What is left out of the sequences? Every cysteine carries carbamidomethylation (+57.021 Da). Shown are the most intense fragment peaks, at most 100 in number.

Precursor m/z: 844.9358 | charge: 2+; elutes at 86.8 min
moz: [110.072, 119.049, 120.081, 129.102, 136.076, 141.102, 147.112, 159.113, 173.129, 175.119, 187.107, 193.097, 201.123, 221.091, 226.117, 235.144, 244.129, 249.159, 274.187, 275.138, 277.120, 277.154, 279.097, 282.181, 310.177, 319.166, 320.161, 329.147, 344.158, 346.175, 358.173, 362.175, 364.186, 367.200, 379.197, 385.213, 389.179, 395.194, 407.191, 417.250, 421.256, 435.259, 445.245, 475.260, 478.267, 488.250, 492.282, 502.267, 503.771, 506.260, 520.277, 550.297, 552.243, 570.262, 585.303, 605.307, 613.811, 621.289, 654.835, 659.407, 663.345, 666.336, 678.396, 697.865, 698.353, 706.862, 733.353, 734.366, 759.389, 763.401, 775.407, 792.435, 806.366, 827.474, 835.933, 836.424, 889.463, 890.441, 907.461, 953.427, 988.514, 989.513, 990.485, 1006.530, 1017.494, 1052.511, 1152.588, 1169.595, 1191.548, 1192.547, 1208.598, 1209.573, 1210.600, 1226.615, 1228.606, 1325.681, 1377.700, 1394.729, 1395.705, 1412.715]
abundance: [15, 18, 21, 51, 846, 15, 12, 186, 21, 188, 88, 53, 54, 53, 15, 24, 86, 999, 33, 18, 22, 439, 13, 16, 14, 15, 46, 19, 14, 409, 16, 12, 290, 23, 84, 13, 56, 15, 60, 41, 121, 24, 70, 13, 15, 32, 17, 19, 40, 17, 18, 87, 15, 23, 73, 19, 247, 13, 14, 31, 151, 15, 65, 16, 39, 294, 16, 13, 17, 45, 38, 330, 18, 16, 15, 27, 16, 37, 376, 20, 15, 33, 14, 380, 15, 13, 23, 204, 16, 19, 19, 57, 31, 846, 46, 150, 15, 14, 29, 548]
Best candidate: YISVGYVDNKEFVR (0.99)
Chemical formula: C78H117N19O23
Calculated mass: 1687.8570 Da
Precursor error: +0.0 ppm
Explained intensity: 88%
Bonds covered: 13 of 13
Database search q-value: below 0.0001
Observed mass: 1687.857 Da
Order not fixed by the main ion series: none
Peak annotations: a2 at 249.159, immonium Y at 136.076, y10 at 1226.615, y12 at 1412.715, b2 at 277.154, b3-H2O at 346.175, y8 at 1006.530, y7 at 907.461, y6 at 792.435, y12^2 at 706.862, b3 at 364.186, y10^2 at 613.811, y9 at 1169.595, y1 at 175.119, int. SV-CO at 159.113, y11^2 at 663.345, y11 at 1325.681, y3 at 421.256, int. SV at 187.107, y4 at 550.297, int. SVG at 244.129, y9^2 at 585.303, b4-H2O at 445.245, y5 at 678.396, int. SVGY at 407.191, int. IS at 201.123, int. GY-CO at 193.097, int. GY at 221.091, int. VGY at 320.161, y13^2 at 763.401, y8^2 at 503.771, y12-NH3^2 at 698.353, y6-NH3 at 775.407, y7-NH3 at 890.441, y2 at 274.187, y8-NH3 at 989.513, p-NH3^2 at 836.424, int. EF at 277.120, int. IS-CO at 173.129, immonium F at 120.081, b5-H2O at 502.267, int. VDN at 329.147, y10-H2O at 1208.598, b5 at 520.277, a5 at 492.282, int. DNK at 358.173, int. SVG-H2O at 226.117, p-H2O^2 at 835.933, y8-H2O at 988.514, y11-NH3^2 at 654.835

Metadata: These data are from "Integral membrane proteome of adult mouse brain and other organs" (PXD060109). Sample from Mus musculus. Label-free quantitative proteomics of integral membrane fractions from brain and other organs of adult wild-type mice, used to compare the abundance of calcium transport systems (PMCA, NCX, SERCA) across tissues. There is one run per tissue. Conditions of this sample: genotype: wild type; material: spleen; extract: integral membrane fraction (carbonate-extracted); time: adult. Proteins were subjected to digestion with trypsin.